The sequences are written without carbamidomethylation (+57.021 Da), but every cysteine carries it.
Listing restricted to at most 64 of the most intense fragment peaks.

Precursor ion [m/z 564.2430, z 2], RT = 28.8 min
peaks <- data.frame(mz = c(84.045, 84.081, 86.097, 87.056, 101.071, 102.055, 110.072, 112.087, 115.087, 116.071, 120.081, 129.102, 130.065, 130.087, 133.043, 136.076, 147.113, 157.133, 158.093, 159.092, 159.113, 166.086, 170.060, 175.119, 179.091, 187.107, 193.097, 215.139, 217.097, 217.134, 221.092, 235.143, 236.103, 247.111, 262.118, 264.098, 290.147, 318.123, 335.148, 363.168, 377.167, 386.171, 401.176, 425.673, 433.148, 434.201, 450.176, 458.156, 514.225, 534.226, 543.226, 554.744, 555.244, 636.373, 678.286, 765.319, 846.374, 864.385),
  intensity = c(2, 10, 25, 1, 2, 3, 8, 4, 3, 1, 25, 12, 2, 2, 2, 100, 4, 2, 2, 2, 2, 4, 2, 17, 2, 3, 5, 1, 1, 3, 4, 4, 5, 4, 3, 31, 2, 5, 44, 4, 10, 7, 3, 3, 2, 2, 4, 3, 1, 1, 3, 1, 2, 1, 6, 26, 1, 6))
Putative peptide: (+43.01)-GYVSDIDCR (secure)
Monoisotopic mass: 1126.4713 Da; Mass error: +0.1 ppm; Bond coverage: 7 of 8; From protein: Glutamate--cysteine ligase catalytic subunit (GCLC, P48506); Precursor neutral mass: 1126.471 Da; Order taken from the database: D5-I6
Fragment annotation: 86.097 -> immonium L/I; 112.087 -> immonium R-NH3; 133.043 -> immonium C(cam); 136.076 -> immonium Y; 158.093 -> y1-NH3; 159.113 -> internal-VS-CO; 175.119 -> y1; 187.107 -> internal-VS; 236.103 -> a2; 264.098 -> b2; 318.123 -> y2-NH3; 335.148 -> y2; 363.168 -> b3; 433.148 -> y3-NH3; 450.176 -> y3; 514.225 -> y8++; 678.286 -> y5; 765.319 -> y6; 846.374 -> y7-H2O; 864.385 -> y7

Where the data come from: This sample is of Homo sapiens origin. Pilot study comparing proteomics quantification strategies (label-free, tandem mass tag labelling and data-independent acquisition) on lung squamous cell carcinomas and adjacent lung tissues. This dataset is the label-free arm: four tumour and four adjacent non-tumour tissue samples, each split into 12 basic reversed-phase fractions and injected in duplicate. The sample: material: lung tissue; clinical group: lung squamous cell carcinoma tumor; method: label-free LC-MS/MS, Q Exactive, basic reversed-phase fractionation; fraction: bRPLC fraction 11. Digestion of the proteins employed trypsin. Peptide fragmentation: HCD.